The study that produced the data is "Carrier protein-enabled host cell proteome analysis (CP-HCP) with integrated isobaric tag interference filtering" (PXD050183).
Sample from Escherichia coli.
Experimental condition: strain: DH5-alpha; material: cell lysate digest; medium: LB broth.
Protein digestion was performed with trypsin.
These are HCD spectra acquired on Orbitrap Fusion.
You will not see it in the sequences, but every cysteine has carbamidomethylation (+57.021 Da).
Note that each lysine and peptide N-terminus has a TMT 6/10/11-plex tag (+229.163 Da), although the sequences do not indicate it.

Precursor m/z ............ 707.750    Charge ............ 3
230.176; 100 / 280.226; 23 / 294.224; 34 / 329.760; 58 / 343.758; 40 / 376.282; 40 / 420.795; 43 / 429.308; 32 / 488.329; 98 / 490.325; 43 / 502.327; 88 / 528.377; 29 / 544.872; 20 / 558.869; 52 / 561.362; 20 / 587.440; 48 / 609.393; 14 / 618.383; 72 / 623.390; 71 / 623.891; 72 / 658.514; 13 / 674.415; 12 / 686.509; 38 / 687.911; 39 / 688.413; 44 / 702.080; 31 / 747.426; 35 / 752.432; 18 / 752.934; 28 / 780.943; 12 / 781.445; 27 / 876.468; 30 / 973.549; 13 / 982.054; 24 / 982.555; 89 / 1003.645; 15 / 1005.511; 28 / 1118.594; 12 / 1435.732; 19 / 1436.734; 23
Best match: KVPGYLEEEGANK, confident
Modified residues: only the fixed ones; Chemical formula: C87[13C]12H160N19[15N]3O28; Share of listed intensity explained: 65%; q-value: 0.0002; Protein: Glucose-6-phosphate 1-dehydrogenase (zwf, Q8XCJ6); Taxon: Escherichia coli; Neutral mass: 2120.228 Da; Stretches of unproven order: P3-G4
Peak annotations: 502.327 b5^2; 623.891 b7^2+i; 618.383 y4; 623.390 b7^2; 558.869 b6^2; 587.440 b1; 688.413 b8^2+i; 420.795 b4^2; 490.325 y2; 343.758 b2^2; 376.282 y1; 687.911 b8^2; 686.509 b2; 747.426 y5; 294.224 b1^2; 702.080 precursor-17^3; 876.468 y6; 752.934 b9^2+i; 1005.511 y7; 1436.734 y11+i; 561.362 y3; 1435.732 y11; 752.432 b9^2; 1003.645 b5; 658.514 a2; 780.943 b10^2; 1118.594 y8